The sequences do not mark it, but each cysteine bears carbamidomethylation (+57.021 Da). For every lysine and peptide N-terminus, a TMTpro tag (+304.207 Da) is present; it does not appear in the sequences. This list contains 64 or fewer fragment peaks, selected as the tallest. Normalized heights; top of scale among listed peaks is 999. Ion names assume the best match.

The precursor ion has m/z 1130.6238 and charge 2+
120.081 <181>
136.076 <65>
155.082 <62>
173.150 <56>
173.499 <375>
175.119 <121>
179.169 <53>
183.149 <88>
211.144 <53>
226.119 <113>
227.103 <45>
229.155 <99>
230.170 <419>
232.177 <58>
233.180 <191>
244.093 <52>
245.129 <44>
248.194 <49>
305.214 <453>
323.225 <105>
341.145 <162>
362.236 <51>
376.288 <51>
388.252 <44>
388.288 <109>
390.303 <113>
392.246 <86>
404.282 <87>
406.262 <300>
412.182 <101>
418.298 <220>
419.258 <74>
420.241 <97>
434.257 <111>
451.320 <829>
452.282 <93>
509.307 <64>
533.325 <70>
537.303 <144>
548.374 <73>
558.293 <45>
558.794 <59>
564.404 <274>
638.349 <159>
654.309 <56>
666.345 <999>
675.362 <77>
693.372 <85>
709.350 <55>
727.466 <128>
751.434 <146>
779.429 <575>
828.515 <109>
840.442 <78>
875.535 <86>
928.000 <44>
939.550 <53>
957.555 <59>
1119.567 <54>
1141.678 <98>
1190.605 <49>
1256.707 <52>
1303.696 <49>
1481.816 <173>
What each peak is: {"451.320": "y1", "564.404": "y2", "727.466": "y3", "828.515": "y4", "957.555": "y5", "1141.678": "y7", "1256.707": "y8", "1481.816": "y10", "928.000": "y13 2+", "406.262": "b1", "537.303": "b2", "666.345": "b3", "779.429": "b4", "1119.567": "b7", "1190.605": "b8", "1303.696": "b9", "939.550": "y5-H2O", "509.307": "a2", "638.349": "a3", "751.434": "a4", "183.149": "internal IP-CO", "211.144": "internal IP", "226.119": "internal PQ", "244.093": "internal QD", "341.145": "internal PQD", "412.182": "internal PQDA", "654.309": "internal PQDALE", "136.076": "immonium Y", "305.214": "whole tag"}
Peptide: TMEIPQDALETYLK 0.99
Elemental formula: C89[13C]14H168N18[15N]4O31S; Calculated mass: 2259.2318 Da; Precursor error: +0.6 ppm; Backbone bonds with an ion: 12 of 13; Neutral mass: 2259.233 Da

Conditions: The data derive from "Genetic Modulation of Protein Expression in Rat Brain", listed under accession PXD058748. Sample source (organism): Rattus norvegicus. Sample conditions: material: whole brain. Digest: trypsin. Fragmentation: HCD; instrument: Orbitrap Fusion.